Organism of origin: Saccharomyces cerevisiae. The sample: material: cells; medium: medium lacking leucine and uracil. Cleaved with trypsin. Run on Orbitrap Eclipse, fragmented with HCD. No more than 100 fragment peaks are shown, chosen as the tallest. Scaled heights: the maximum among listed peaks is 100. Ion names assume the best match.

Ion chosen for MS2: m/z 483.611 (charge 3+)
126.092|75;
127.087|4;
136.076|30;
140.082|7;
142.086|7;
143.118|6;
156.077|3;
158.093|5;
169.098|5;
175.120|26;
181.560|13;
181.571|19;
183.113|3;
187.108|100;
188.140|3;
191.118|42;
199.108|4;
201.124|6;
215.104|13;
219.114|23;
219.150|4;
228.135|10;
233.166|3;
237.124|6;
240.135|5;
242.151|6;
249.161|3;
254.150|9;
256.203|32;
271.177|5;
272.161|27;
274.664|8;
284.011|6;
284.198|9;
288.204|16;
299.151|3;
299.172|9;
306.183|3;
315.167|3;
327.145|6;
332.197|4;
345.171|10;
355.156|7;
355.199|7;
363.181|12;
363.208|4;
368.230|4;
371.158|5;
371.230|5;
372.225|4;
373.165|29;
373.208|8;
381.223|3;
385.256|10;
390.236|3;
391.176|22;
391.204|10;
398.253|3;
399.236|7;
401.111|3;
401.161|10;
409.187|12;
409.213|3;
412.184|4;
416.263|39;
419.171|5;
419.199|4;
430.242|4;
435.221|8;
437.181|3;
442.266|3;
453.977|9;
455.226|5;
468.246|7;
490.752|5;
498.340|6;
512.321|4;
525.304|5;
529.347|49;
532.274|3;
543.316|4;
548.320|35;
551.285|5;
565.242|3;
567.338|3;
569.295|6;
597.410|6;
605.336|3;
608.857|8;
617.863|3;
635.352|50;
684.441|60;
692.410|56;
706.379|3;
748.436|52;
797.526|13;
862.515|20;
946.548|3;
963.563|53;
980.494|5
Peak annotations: 175.120 [y1] | 288.204 [y2] | 416.263 [y3] | 529.347 [y4] | 692.410 [y5] | 862.515 [y6] | 963.563 [y7] | 567.338 [y8++] | 617.863 [y9++] | 215.104 [b2] | 158.093 [y1-NH3] | 271.177 [y2-NH3] | 398.253 [y3-H2O] | 399.236 [y3-NH3] | 512.321 [y4-NH3] | 608.857 [y9-H2O++] | 468.246 [b4-H2O] | 569.295 [b5-H2O] | 187.108 [a2] | 355.199 [internal-TK[Acetyl]T-H2O] | 371.230 [internal-VTK[Acetyl]] | 373.208 [internal-TK[Acetyl]T] | 435.221 [internal-TK[Acetyl]Y] | 442.266 [internal-K[Acetyl]TK[Acetyl]] | 543.316 [internal-TK[Acetyl]TK[Acetyl]] | 126.092 [imm. K(ac)-NH3] | 136.076 [imm. Y] | 143.118 [imm. K(ac)]
Peptide: DVTK[Acetyl]TK[Acetyl]YLQIR 90%
Molecular formula: C65H109N17O20
Calculated monoisotopic mass: 1447.8035 Da
Cleavages seen: 9 of 10
Protein match: Translation initiation factor eIF2B subunit gamma (GCD1, P09032)
Location: 246-256
Neutral mass: 1447.811 Da
Residues whose order the peaks leave open: D1-V2